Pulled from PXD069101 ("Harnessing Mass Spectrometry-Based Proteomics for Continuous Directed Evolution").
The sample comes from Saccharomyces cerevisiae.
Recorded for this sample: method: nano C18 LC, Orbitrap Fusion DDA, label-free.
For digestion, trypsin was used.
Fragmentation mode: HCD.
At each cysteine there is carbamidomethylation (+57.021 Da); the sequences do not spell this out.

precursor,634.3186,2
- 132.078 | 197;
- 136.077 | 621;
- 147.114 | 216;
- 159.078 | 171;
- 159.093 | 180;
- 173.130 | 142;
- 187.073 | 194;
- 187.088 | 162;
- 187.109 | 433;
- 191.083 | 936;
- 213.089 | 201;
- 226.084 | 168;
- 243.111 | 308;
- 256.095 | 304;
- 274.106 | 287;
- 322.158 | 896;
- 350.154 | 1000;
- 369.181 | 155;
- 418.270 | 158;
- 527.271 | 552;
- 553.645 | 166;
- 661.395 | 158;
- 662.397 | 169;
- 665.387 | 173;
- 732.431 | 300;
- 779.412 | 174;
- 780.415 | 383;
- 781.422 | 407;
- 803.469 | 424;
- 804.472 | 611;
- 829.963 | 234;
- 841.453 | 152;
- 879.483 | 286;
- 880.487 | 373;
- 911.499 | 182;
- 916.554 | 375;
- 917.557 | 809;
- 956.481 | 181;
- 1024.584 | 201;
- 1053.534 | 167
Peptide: DVPDFEGVYVK
Conf.: 90%
Elemental formula: C59H86N12O19 | Share of listed intensity explained: 18% | Backbone bonds with an ion: 4 of 10 | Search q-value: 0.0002 | From protein: Isoleucine--tRNA ligase, cytoplasmic (ILS1, P09436)
Marked peaks: immonium Y at 136.077 | y9++ at 527.271 | a2 at 187.109 | y1 at 147.114 | y8 at 956.481 | y9 at 1053.534 | y7 at 841.453